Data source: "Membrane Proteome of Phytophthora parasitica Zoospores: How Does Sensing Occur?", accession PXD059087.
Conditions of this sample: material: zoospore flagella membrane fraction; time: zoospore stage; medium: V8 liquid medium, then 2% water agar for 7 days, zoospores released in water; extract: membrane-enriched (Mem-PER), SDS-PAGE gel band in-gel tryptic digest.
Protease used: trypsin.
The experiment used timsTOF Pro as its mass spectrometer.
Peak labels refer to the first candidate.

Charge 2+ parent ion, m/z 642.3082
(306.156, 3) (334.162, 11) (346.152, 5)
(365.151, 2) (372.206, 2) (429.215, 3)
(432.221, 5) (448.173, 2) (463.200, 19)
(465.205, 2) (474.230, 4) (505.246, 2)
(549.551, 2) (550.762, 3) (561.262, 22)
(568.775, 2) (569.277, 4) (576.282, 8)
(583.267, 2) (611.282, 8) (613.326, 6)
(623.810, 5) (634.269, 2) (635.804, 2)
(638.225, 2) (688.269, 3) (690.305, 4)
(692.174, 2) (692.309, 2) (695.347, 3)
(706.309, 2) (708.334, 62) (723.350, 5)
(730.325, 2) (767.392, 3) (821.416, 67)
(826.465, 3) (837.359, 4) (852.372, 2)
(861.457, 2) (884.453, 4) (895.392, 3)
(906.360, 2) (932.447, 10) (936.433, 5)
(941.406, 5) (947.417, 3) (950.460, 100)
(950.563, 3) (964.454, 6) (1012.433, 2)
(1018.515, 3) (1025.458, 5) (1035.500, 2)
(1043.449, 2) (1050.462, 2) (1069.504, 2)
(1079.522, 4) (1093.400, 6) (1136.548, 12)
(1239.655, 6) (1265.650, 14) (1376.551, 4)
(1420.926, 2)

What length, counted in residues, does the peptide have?
It contains 10 residues.

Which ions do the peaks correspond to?
306.156  a2
346.152  y6-NH3++
429.215  WEL internal
432.221  y4
463.200  b3
561.262  y5
568.775  y9++
576.282  b4
708.334  y6
723.350  b5
821.416  y7
932.447  y8-H2O
950.460  y8
1136.548  y9

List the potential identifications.
FWELFEGEAR
Probability correct: 99%

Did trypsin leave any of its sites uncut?
No site was missed.

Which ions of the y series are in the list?
y4, y5, y6, y7, y8 and y9.